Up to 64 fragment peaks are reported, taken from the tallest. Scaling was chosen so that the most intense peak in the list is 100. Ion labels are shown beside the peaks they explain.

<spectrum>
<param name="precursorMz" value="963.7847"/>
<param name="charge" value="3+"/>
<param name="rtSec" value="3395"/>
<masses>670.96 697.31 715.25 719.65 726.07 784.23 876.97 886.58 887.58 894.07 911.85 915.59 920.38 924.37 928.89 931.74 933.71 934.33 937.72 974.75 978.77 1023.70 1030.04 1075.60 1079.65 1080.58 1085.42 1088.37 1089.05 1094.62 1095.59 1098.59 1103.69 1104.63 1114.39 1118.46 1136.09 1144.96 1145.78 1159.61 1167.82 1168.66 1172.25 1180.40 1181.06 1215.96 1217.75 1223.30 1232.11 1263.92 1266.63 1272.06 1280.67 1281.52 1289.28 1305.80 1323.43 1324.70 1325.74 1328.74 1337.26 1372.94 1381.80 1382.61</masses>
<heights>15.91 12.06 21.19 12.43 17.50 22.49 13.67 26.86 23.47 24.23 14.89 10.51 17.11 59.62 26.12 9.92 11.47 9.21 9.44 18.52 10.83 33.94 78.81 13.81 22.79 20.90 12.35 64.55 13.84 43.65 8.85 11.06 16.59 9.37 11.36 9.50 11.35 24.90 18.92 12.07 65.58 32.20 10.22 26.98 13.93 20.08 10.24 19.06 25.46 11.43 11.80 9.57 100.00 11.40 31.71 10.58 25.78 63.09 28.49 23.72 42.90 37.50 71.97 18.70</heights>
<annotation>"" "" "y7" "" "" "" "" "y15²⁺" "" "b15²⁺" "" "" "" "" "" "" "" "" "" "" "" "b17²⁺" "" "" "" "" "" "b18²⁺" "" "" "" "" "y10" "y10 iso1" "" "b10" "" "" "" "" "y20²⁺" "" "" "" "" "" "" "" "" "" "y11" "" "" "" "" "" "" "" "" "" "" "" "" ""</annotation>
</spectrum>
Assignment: KNANQFEGNDRYEGYC[+57.0215]VELAAEIAK
How sure: strong, 90%
Modified residues: carbamidomethylation on C16
Calculated mass: 2888.3399 Da
Cleavages seen: 6 of 24

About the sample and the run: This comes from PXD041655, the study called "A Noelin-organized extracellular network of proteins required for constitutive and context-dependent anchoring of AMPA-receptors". Species in the dataset: Mus musculus and Rattus norvegicus. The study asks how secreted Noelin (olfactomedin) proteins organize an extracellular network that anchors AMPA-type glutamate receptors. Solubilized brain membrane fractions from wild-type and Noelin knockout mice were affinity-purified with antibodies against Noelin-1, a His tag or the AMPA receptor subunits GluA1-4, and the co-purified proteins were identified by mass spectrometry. The digestion used trypsin. Fragmentation technique: CID. Fragment masses are of low resolution, good to about 0.5 m/z.